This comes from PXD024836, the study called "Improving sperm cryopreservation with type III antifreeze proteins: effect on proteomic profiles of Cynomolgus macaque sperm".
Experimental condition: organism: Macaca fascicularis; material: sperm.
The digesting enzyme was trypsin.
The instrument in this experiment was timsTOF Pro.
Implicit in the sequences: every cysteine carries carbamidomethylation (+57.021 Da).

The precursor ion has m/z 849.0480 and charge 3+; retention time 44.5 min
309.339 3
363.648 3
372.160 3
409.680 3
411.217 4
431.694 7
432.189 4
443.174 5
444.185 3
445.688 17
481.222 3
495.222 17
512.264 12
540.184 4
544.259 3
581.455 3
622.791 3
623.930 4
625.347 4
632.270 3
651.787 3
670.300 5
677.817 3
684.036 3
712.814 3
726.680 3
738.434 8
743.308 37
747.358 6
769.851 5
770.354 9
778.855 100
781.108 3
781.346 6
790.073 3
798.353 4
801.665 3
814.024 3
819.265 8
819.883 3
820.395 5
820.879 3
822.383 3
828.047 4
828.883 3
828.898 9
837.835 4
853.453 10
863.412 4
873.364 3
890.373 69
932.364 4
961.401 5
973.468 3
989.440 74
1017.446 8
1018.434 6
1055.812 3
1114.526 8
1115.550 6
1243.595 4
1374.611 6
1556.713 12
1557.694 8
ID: AHQYDQFVPSEENM[Oxidation]DLLTTYK
P(correct): 0.99
Monoisotopic mass: 2544.1479 Da
Bonds covered: 10 of 20
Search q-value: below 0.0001
Order taken from the database: A1-Q6, P9-E11, N13-M14, T19-K21
Peak annotations:
y13 2+: 778.855
b8: 989.440
b7: 890.373
b6: 743.308
b7 2+: 445.688
b8 2+: 495.222
y4: 512.264
y13: 1556.713
y7: 853.453
y13-NH3 2+: 770.354
y6: 738.434
y9: 1114.526
b17 2+: 1017.446
int PSEE: 443.174
y13-H2O 2+: 769.851
y5: 625.347
b14-H2O 2+: 837.835
y3: 411.217
y10: 1243.595
b6-NH3 2+: 363.648
b7-NH3: 873.364
b6 2+: 372.160
y11-H2O 2+: 677.817
b11 2+: 651.787
y14-NH3 2+: 819.883